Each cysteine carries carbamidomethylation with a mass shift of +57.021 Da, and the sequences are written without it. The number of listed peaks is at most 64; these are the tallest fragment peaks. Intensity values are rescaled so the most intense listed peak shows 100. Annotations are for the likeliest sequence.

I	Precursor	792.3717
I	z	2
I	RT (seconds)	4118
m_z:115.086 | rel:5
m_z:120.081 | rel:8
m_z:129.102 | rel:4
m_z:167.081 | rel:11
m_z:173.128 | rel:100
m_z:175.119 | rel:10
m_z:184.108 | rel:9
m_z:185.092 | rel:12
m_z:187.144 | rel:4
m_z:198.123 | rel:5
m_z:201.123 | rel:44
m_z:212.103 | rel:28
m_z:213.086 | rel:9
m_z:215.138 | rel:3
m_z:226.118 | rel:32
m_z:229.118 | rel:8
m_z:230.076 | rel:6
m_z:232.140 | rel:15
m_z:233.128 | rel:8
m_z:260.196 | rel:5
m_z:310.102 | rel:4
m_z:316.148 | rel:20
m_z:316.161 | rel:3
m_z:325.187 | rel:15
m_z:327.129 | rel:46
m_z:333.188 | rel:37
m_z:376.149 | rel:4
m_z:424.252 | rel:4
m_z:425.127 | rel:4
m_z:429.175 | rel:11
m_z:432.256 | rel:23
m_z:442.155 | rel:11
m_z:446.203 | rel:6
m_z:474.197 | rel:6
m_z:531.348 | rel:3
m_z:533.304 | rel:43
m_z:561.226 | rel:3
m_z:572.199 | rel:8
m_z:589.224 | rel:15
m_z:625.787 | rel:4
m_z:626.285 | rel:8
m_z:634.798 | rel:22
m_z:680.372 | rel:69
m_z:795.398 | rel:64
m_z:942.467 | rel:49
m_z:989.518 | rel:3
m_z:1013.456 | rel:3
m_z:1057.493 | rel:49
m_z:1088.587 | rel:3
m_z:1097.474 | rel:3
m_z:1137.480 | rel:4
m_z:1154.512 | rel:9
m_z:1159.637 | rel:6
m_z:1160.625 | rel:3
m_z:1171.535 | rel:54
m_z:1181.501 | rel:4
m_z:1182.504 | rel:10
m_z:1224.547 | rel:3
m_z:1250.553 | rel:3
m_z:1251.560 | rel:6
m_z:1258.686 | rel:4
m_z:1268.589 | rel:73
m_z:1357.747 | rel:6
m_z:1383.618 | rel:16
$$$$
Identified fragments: 175.119 is y1 +R; 232.140 is y2 +G; 333.188 is y3 +T; 432.256 is y4 +V; 533.304 is y5 +T; 680.372 is y6 +F; 795.398 is y7 +D; 942.467 is y8 +F; 1057.493 is y9 +D; 1171.535 is y10 +N; 1268.589 is y11 +P; 634.798 is y11^2; 1383.618 is y12 +D; 201.123 is b2 +SL; 316.148 is b3 +D; 1251.560 is b11; 316.161 is y3-17; 1154.512 is y10-17; 625.787 is y11-18^2; 626.285 is y11-17^2; 173.128 is a2; 184.108 is internal-PN-28; 185.092 is internal-DP-28; 212.103 is internal-PN; 213.086 is internal-DP; 229.118 is internal-LD; 230.076 is internal-ND; 327.129 is internal-DPN; 442.155 is internal-DPND; 474.197 is internal-PNDF; 589.224 is internal-PNDFD; 120.081 is immonium F
Top hit: SLDPNDFDFTVTGR [near certain]
Elemental formula: C69H102N18O25
Monoisotopic mass: 1582.7264 Da
Mass error: +1.6 ppm
Matched intensity: 82%
Cleavages seen: 12 of 13
From protein: Methyl-CpG-binding protein 2 (MECP2, P51608)
Residues: 149-162
Species: Homo sapiens
Measured neutral mass: 1582.729 Da

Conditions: In terms of species, the sample is from Homo sapiens. The sample: clinical group: histologically normal; time: adult; material: B cells; extract: basic reversed-phase peptide fractionation; method: basic reversed-phase fractionation, LTQ Orbitrap Elite; fraction: 11. Precursor fragmentation: HCD.